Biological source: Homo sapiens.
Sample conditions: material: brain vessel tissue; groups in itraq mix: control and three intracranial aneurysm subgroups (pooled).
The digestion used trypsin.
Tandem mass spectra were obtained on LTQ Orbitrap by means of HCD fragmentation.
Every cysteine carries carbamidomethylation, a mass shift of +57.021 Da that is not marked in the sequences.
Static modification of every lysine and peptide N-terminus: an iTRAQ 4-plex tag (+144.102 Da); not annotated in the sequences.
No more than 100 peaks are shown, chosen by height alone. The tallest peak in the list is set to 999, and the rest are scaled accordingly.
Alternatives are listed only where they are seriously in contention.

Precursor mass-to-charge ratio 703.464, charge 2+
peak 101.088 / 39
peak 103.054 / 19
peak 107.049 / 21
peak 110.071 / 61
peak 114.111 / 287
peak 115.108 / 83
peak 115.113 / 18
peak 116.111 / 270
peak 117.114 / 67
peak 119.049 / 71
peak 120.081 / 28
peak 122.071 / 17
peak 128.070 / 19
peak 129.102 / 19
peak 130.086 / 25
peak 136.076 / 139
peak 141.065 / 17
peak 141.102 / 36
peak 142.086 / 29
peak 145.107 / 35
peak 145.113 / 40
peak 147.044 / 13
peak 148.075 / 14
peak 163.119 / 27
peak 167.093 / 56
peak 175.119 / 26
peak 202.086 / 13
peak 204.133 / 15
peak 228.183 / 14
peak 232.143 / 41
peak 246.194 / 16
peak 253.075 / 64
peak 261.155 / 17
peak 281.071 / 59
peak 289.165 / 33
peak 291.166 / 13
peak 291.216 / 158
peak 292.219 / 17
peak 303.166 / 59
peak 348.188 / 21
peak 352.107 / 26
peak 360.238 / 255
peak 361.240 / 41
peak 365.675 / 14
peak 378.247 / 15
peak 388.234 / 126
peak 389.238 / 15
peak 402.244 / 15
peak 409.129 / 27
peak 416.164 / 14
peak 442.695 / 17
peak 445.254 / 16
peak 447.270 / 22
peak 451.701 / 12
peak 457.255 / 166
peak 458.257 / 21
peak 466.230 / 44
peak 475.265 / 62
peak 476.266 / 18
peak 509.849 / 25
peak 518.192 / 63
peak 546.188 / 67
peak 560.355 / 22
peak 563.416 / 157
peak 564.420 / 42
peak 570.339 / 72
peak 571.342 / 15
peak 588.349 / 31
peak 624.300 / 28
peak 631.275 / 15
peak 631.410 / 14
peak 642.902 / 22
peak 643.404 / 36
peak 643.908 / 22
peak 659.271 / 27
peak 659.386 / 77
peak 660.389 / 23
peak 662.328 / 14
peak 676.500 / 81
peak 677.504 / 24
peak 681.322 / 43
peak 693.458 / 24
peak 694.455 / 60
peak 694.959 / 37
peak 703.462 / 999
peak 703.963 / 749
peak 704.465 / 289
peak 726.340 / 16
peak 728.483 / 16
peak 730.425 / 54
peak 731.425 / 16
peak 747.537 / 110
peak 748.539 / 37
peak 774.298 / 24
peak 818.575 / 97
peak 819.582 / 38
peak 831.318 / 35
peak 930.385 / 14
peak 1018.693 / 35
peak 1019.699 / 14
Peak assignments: 114.111 = tag reporter | 115.108 = tag reporter | 115.113 = tag reporter | 116.111 = tag reporter | 117.114 = tag reporter | 232.143 = b1 | 289.165 = b2 | 291.216 = y1 | 292.219 = y1 M+1 | 360.238 = a3 | 361.240 = a3 M+1 | 388.234 = b3 | 389.238 = b3 M+1 | 447.270 = a4 | 457.255 = b4-H2O | 458.257 = b4-H2O M+1 | 475.265 = b4 | 476.266 = b4 M+1 | 509.849 = y7++ | 560.355 = a5 | 563.416 = y2 | 564.420 = y2 M+1 | 570.339 = b5-H2O | 571.342 = b5-H2O M+1 | 588.349 = b5 | 659.386 = b6 | 660.389 = b6 M+1 | 676.500 = y3 | 677.504 = y3 M+1 | 694.455 = precursor-H2O++ | 694.959 = precursor-H2O++ M+1 | 703.462 = precursor++ | 703.963 = precursor++ M+1 | 704.465 = precursor++ M+2 | 730.425 = b7 | 731.425 = b7 M+1 | 747.537 = y4 | 748.539 = y4 M+1 | 818.575 = y5 | 819.582 = y5 M+1 | 1018.693 = y7 | 1019.699 = y7 M+1
Sequence: SGVSLAALKK, 90%
Chemical formula: C55[13C]9H116N15[15N]3O16; Calculated mass: 1404.9030 Da; Matched intensity: 74%; Bonds covered: 9 of 9; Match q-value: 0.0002; Residues the ladder does not order: none